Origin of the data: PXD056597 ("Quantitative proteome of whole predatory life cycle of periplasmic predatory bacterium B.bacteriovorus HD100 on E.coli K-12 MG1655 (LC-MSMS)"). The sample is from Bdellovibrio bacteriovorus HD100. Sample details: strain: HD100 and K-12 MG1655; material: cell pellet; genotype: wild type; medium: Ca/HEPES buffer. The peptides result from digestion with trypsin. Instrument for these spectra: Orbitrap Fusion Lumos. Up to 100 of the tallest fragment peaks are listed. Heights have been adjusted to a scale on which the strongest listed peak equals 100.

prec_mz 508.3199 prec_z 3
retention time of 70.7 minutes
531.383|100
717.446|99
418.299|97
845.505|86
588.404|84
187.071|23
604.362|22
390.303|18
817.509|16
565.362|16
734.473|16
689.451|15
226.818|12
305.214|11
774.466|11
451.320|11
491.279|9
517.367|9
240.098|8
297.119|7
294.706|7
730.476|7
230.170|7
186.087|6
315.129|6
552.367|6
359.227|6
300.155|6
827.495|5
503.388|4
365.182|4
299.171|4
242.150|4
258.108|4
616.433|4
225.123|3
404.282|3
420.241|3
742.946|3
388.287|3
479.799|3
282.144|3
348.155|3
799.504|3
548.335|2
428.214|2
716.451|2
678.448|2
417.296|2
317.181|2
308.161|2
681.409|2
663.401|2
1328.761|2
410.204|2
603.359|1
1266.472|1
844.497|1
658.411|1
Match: [TMTpro]-DAILGAINK[TMTpro]
Assignment confidence: 0.99
PTMs: a TMTpro tag on the N-terminus and a TMTpro tag on K9; Formula: C56[13C]14H121N13[15N]4O19; Monoisotopic mass: 1521.9376 Da; Error: +0.2 ppm; Explained intensity: 40%; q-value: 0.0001; Taxon: Bdellovibrio bacteriovorus; Measured neutral mass: 1521.938 Da; Order not fixed by the main ion series: none
Peak identities: 242.150 is int LGA; 299.171 is int AIN; 305.214 is tag ion; 420.241 is b_1; 451.320 is y_1; 491.279 is b_2; 548.335 is y_2-NH3; 565.362 is y_2; 604.362 is b_3; 678.448 is y_3; 689.451 is a_4; 717.446 is b_4; 774.466 is b_5; 817.509 is a_6; 827.495 is b_6-H2O; 845.505 is b_6